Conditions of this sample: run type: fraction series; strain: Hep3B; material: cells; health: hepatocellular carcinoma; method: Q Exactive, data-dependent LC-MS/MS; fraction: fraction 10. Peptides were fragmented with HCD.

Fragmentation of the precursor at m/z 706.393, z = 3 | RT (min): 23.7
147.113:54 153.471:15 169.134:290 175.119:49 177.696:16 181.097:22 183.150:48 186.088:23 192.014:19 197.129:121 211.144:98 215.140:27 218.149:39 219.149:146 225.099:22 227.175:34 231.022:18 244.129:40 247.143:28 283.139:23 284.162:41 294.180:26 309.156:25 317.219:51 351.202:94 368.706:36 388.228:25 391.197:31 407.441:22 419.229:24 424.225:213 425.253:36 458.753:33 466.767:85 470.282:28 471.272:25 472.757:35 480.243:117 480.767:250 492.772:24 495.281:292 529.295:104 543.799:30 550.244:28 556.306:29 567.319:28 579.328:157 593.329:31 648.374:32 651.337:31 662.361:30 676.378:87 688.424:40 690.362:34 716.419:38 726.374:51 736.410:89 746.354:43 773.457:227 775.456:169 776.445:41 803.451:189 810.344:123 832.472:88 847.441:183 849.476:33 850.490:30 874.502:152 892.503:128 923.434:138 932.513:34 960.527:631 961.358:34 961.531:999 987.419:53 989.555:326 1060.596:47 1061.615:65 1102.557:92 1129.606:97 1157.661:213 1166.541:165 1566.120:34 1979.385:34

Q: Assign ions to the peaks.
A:
m/z 147.113: y1
m/z 218.149: y2
m/z 317.219: y3
m/z 773.457: y8
m/z 874.502: y9
m/z 961.531: y10
m/z 1060.596: y11
m/z 1157.661: y12
m/z 579.328: y12^2
m/z 211.144: b2
m/z 676.378: b7
m/z 775.456: b8
m/z 388.228: b8^2
m/z 832.472: b9
m/z 960.527: b10
m/z 480.767: b10^2
m/z 529.295: b11^2
m/z 472.757: y10-NH3^2
m/z 183.150: a2
m/z 169.134: internal-PV-CO
m/z 186.088: internal-GQ
m/z 197.129: internal-PV
m/z 215.140: internal-TL
m/z 225.099: internal-SH
m/z 283.139: internal-GQP
m/z 284.162: internal-PVS

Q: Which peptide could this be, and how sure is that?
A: IPVASHAVGQPVSTGGQTLVAK
Probability correct: 99%
Lower-ranked matches: none close

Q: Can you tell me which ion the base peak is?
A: m/z 961.531, ion y10, the last 10 residues (STGGQTLVAK), charge 1+.

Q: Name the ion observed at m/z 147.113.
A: m/z 147.113, ion y1, the last residue (K), charge 1+.

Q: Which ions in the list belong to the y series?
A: y1, y2, y3, y8, y9, y10, y11 and y12.